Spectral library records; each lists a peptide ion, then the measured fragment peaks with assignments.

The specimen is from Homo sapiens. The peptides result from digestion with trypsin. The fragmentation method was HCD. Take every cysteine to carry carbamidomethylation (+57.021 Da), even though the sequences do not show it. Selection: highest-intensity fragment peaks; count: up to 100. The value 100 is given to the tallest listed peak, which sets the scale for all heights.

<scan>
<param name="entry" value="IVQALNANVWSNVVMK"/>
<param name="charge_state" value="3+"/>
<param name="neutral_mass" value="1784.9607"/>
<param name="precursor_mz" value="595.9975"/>
<mz>111.189 116.468 123.168 129.103 130.066 130.086 132.081 141.875 147.113 159.092 169.076 170.061 178.008 185.166 186.088 186.125 202.084 213.160 215.521 221.085 222.085 228.135 267.677 270.979 272.971 278.154 285.011 286.010 287.008 299.062 301.061 301.152 301.496 313.188 341.221 355.070 356.071 357.068 367.341 377.224 382.211 400.222 412.257 417.717 423.715 444.860 508.866 525.336 545.891 590.338 639.392 677.371 680.373 694.361 717.355 863.446 905.420</mz>
<RelativeIntensity>4 5 4 12 15 6 11 4 10 72 5 6 5 71 10 8 6 14 7 7 8 13 7 7 12 34 30 14 30 10 9 38 7 16 28 33 48 94 7 30 7 16 33 10 10 9 8 14 10 13 13 100 9 10 9 89 9</RelativeIntensity>
<annotation>"" "" "" "y1-H2O" "" "y1-NH3" "" "" "y1" "immonium W" "" "" "" "a2" "internal NA" "" "internal SN" "b2" "" "" "" "internal VQ" "" "" "" "y2" "" "" "" "" "" "internal SNV" "" "internal QAL" "b3" "" "" "" "" "y3" "" "internal SNVV" "b4" "" "y7-NH3 2+" "" "" "b5" "" "y5" "b6" "y6" "" "" "" "y7" ""</annotation>
</scan>
Certainty: near certain